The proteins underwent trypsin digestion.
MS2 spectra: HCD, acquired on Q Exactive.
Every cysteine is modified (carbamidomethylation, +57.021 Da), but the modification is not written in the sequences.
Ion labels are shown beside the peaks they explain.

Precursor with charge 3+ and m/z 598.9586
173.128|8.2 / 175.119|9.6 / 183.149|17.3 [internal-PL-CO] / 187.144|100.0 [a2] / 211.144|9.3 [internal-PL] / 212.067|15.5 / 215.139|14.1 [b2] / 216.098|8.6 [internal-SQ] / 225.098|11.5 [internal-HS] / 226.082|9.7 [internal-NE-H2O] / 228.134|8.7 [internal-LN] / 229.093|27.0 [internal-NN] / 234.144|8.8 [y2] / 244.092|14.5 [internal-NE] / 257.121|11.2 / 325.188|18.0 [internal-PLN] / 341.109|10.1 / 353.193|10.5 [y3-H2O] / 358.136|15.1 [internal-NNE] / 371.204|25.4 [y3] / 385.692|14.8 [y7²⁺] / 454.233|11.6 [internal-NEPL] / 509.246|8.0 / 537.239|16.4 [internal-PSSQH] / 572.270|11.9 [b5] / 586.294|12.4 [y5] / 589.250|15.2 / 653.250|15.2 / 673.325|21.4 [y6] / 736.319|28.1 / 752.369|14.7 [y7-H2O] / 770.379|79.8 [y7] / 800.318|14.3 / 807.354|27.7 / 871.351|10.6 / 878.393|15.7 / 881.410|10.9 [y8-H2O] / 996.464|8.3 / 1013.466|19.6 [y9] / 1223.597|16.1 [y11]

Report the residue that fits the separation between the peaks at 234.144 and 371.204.
The observed gap, 137.060, agrees with the residue mass of histidine (H), 137.059.

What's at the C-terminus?
Lysine (K).

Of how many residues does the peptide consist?
It has 16 residues.

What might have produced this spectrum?
TLNNEPLNEPSSQHSK
Conf.: confident

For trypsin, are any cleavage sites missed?
None present.

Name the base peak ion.
The signal at m/z 187.144 is annotated a2: the first 2 residues (TL), charge 1+, minus CO.

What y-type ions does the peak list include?
y2, y3, y5, y6, y7, y9 and y11.

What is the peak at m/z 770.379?
Peak at m/z 770.379, assigned y7: the last 7 residues (PSSQHSK), charge 1+.